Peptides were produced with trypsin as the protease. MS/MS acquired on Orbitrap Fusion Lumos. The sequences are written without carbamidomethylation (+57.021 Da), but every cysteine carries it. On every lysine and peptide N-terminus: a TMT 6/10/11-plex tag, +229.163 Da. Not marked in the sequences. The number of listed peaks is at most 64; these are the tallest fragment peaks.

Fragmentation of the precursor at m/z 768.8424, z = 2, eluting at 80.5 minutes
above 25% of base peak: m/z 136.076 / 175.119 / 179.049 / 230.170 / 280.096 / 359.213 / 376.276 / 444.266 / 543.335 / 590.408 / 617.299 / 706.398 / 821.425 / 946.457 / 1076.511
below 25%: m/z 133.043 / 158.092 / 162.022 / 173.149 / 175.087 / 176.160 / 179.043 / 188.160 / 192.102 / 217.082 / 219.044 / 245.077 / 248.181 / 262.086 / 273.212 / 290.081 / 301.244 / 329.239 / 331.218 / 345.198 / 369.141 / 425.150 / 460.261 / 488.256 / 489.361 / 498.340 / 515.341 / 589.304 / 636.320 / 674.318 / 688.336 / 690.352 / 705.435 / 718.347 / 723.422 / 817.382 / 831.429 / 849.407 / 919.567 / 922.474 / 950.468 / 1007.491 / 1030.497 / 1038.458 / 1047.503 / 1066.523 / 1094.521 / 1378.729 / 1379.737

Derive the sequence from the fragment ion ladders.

Precursor: m/z 768.8424; charge: 2+; neutral mass: 1535.670 Da.

Starting from a proton (1.007), the b series reads from the N-terminus:
b1 329.239: +328.232 = V with the terminal +229.16
b2 444.266: +115.027 = D
b3 543.335: +99.069 = V
b4 706.398: +163.063 = Y
b5 821.425: +115.027 = D
b6 950.468: +129.043 = E
b7 1007.491: +57.023 = G
b8 1094.521: +87.030 = S
Last b -> MH+ - H2O (whole peptide): 424.15 = a gap of unknown composition

These singly charged ions give only part of the sequence: VDVYDEGS[gap 424.15].

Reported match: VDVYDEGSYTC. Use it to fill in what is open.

Gap 424.15 -> YTC[Carbamidomethyl] (424.142)
Calculated mass 1535.665 Da; observed 1535.670 Da.

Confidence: 0.99
Explained peaks: tag ion = 230.170, Y immonium = 136.076, y1 = 179.049, b2 = 444.266, b5 = 821.425, b3 = 543.335, y2 = 280.096, b4 = 706.398, b8-H2O = 1076.511, b7 = 1007.491, b6 = 950.468, b1 = 329.239, C(cam) immonium = 133.043, b8 = 1094.521, a8 = 1066.523, a1 = 301.244, int. DE = 245.077, a3 = 515.341, a6 = 922.474, y3-H2O = 425.150, y2-H2O = 262.086, int. DE-CO = 217.082